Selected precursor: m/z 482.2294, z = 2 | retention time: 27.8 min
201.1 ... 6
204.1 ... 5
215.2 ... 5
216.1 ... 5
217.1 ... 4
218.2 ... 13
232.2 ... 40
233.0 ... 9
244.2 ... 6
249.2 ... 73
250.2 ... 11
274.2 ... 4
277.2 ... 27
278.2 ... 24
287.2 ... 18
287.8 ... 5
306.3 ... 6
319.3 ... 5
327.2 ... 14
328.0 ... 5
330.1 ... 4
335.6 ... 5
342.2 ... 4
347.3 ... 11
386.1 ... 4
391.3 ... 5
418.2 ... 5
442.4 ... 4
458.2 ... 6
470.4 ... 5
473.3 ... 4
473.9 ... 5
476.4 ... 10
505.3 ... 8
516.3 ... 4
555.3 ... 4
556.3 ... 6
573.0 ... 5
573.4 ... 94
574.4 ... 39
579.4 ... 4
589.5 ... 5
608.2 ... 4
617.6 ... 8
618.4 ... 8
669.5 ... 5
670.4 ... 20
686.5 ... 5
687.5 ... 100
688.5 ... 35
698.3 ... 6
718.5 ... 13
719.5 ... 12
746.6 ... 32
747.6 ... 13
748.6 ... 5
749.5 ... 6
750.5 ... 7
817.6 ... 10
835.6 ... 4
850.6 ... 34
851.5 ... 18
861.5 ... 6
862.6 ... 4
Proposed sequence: IYNPEDGR
ID confidence: 0.99
PTMs: none | Calculated mass: 962.4458 Da | Matched intensity: 62% | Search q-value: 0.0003 | Order taken from the database: G7-R8
What each peak is:
232.2,y2
347.3,y3
476.4,y4
573.4,y5
287.2,y5++
687.5,y6
850.6,y7
277.2,b2
391.3,b3
617.6,b5
555.3,y5-H2O
669.5,y6-H2O
670.4,y6-NH3
470.4,b4-H2O
249.2,a2
574.4,y5 iso1
688.5,y6 iso1
851.5,y7 iso1

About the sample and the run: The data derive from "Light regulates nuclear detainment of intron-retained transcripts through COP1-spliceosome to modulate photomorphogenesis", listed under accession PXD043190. Organism of origin: Arabidopsis thaliana. Conditions of this sample: genotype: DCS4 overexpression (Flag tag); treatment: immunoprecipitation bait DCS4 (Flag tag). The proteins underwent trypsin digestion. The measurements used Orbitrap Fusion as the mass spectrometer and HCD for fragmentation. Fragment m/z values are accurate only to about 0.5.